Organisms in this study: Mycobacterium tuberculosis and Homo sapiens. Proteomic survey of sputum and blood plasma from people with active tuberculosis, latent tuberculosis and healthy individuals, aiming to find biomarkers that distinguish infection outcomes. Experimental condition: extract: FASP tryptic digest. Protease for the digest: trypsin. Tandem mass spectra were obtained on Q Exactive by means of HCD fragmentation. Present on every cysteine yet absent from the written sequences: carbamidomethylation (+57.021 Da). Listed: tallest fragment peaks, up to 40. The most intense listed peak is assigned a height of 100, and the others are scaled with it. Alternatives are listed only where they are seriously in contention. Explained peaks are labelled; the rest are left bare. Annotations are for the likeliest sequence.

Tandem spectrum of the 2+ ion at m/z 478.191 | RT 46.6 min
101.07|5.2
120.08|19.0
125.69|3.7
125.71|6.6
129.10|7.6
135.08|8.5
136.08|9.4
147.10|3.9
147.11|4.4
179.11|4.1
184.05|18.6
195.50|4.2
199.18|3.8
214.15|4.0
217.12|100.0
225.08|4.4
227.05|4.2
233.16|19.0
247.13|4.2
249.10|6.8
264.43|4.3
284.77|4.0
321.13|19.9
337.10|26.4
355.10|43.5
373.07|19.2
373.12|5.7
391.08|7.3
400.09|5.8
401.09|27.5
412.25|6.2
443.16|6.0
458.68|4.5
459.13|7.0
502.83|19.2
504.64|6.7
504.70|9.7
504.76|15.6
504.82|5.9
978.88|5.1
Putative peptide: no confident match
Precursor neutral mass: 954.367 Da